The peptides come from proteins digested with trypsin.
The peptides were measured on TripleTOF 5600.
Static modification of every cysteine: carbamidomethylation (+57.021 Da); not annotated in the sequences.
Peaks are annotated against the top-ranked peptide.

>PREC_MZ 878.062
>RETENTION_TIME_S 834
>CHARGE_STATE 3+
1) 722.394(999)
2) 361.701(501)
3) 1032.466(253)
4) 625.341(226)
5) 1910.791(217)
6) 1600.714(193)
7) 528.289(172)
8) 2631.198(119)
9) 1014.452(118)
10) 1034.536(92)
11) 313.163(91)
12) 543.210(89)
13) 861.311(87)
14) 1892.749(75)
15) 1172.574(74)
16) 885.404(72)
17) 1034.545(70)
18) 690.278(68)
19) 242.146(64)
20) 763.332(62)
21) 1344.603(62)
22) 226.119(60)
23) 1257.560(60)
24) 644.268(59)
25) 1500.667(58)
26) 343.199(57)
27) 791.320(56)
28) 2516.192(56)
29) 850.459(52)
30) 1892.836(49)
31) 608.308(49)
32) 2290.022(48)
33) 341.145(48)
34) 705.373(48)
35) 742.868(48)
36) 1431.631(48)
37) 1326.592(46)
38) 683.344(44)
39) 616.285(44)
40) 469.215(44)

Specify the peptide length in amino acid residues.
Residues: 23.

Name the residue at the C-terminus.
R, arginine.

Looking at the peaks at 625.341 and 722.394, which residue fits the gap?
Subtraction gives 97.053, which matches the residue mass of proline (P) (97.053).

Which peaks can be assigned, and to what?
- y4, 528.289
- y5, 625.341
- y6, 722.394
- y6++, 361.701
- y7, 850.459
- y9, 1034.536
- y14, 1600.714
- y20, 2290.022
- b2, 242.146
- b3, 343.199
- b6, 683.344
- b8, 885.404
- b9, 1032.466
- b11, 1257.560
- b12, 1344.603
- b13, 1431.631
- b17, 1910.791
- y5-NH3, 608.308
- y6-NH3, 705.373
- b9-H2O, 1014.452
- b12-H2O, 1326.592
- b14-H3PO4, 1500.667
- b17-H2O, 1892.749
- internal PQ, 226.119
- internal PQD, 341.145
- internal PQDSDF, 690.278

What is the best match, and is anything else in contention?
1) IQTPQDSDFPQSSS(ph)PSQPPPQQR 90%
2) IQTPQDSDFPQSS(ph)SPSQPPPQQR 10%

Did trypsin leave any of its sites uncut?
Missed sites: 0.

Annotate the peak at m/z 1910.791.
Assignment for m/z 1910.791: b17, i.e. the first 17 residues (IQTPQDSDFPQSSSPSQ), charge 1+.